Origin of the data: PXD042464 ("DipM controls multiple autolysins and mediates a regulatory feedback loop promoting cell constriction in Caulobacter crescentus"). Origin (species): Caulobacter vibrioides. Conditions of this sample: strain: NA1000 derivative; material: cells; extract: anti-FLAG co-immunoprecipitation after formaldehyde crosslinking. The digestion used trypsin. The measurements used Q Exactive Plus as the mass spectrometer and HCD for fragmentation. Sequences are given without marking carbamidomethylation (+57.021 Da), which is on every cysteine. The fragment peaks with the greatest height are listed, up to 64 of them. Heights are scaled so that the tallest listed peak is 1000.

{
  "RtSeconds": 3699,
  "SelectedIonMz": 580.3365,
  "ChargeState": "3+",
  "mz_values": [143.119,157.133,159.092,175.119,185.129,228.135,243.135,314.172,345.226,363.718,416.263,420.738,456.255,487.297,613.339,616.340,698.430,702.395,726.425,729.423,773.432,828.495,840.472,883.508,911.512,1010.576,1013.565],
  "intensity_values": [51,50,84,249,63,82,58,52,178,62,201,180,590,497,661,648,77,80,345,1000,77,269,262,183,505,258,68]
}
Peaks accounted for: 175.12 -> y1 +R; 345.23 -> y3 +GL; 416.26 -> y4 +A; 487.30 -> y5 +A; 616.34 -> y6 +E; 729.42 -> y7 +I; 828.50 -> y8 +V; 1013.57 -> y10 +NA; 613.34 -> b6; 726.43 -> b7 +I; 363.72 -> b7++; 840.47 -> b8 +N; 420.74 -> b8++; 911.51 -> b9 +A; 456.26 -> b9++; 1010.58 -> b10 +V; 698.43 -> a7; 883.51 -> a9; 157.13 -> internal-AI-CO; 185.13 -> internal-AI; 228.14 -> internal-NL; 243.14 -> internal-IE; 314.17 -> internal-IEA
Shortlist:
- RNLTGAINAVIEAAGLR [near certain, 99%]
Modifications: none | Calculated monoisotopic mass: 1737.9850 Da | Bond coverage: 10 of 16 | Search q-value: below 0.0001 | From protein: Nucleoside diphosphate kinase (ndk, B8GW43) | Location: 16-32 | Species: Caulobacter vibrioides